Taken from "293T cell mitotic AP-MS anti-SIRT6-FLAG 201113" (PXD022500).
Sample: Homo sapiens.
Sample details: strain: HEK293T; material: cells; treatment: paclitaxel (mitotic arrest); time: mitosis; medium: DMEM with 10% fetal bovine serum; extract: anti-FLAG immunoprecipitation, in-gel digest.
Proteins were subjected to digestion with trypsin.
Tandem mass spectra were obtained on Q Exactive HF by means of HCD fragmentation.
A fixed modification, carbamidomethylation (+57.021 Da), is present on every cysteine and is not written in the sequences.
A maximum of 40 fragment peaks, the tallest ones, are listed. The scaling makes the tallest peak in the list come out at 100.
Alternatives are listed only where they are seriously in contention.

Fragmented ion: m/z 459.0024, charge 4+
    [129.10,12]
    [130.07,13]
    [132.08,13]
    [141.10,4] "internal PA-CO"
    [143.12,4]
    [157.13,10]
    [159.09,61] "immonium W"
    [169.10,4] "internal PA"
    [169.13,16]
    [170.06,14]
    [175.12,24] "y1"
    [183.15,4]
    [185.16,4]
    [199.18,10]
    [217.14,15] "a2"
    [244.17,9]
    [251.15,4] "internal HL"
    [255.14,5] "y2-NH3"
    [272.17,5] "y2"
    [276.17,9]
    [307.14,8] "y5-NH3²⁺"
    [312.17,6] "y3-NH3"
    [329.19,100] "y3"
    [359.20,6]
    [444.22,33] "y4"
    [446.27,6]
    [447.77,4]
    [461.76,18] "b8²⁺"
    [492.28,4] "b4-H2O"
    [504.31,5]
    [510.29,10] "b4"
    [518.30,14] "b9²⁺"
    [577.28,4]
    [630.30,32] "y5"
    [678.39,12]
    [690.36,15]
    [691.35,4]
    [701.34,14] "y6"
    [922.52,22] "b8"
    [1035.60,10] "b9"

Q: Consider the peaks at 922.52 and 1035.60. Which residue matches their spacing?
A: The observed gap, 113.08, agrees with the residue mass of leucine or isoleucine (L/I), 113.08.

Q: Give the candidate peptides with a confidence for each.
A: {"LMKHLGLEIPAWDGPR": 0.99}

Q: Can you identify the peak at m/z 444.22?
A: m/z 444.22 is identified as y4, representing the last 4 residues (DGPR), charge 1+.

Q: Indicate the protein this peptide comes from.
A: NAD-dependent protein deacylase sirtuin-6 (SIRT6, Q8N6T7), residues 265 to 280.

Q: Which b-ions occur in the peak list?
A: b4, b8 and b9.

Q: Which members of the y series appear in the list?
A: y1, y2, y3, y4, y5 and y6.